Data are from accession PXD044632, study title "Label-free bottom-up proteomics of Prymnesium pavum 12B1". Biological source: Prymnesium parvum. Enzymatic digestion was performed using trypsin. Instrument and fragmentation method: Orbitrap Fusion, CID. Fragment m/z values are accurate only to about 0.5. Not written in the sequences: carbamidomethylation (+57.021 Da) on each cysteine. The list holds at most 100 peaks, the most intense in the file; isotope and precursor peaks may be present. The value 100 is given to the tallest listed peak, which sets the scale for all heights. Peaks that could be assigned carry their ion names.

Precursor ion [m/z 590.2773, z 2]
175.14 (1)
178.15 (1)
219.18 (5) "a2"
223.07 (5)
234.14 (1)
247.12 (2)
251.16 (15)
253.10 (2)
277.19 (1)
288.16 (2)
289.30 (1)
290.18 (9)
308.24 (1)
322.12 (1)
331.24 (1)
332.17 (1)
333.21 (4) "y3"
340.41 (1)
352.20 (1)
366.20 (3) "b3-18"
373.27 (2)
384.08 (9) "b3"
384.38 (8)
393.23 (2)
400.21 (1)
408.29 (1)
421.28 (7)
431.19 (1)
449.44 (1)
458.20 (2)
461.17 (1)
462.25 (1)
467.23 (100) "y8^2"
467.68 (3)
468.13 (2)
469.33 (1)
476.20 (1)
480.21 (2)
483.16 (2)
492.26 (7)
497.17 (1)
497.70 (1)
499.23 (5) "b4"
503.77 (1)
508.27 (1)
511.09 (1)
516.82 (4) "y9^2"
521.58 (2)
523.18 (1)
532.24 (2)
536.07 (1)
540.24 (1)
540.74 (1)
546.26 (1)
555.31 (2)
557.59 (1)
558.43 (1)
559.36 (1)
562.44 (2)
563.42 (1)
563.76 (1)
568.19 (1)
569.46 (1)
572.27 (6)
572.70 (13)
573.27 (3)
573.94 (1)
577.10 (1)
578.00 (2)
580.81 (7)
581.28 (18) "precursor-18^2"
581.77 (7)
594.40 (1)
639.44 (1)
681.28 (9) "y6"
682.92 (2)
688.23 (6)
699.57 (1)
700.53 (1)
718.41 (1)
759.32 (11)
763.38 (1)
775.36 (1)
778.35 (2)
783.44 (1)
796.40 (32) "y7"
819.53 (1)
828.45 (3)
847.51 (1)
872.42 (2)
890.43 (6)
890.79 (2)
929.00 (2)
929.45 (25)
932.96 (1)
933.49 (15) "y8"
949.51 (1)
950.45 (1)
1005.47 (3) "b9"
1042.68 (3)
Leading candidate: FVHDSNFGTR
Certainty: confident, 99%
Modified residues: none; Molecular formula: C52H74N16O16; Monoisotopic mass: 1178.5469 Da; Mass error: -5.8 ppm; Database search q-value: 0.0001; Observed mass: 1178.540 Da